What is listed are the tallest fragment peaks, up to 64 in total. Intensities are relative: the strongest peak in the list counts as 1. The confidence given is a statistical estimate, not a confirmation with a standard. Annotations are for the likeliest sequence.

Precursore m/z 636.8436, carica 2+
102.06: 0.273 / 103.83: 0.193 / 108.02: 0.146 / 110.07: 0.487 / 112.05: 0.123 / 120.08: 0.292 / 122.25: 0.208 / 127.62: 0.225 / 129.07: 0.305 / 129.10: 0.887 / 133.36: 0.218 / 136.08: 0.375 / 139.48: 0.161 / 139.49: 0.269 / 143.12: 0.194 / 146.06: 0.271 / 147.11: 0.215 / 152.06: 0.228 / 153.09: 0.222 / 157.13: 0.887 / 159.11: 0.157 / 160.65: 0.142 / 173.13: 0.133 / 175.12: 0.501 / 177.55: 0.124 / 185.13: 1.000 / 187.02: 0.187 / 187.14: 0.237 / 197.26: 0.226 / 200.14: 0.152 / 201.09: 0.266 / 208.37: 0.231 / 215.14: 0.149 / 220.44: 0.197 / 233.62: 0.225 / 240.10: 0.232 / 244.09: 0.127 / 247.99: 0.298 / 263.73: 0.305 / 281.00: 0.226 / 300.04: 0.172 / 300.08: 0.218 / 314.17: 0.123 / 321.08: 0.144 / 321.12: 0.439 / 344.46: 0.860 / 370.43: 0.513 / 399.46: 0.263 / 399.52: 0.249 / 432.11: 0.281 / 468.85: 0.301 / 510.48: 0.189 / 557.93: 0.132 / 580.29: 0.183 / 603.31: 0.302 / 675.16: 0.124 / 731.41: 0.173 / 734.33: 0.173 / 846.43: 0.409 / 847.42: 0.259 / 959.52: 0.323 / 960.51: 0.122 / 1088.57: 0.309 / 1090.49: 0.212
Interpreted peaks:
102.06 imm E
157.13 a2
175.12 y1
185.13 b2
314.17 b3
580.29 y10++
603.31 y5
731.41 y6
846.43 y7
959.52 y8
1088.57 y9
Peptide matches:
  IAELDKEVAER	0.99
Mods: none | Molecular formula: C54H93N15O20 | Calculated mass: 1271.6721 Da | Precursor error: +0.4 ppm | Bonds covered: 7 of 10 | Residues whose order the peaks leave open: E7-E10

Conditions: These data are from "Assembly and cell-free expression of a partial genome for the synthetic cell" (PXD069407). Sample details: material: cell-free expression reaction (PURE system); time: 16 h at 37 °C; extract: tryptic digest. The digesting enzyme was trypsin. Tandem mass spectra were obtained on Q Exactive.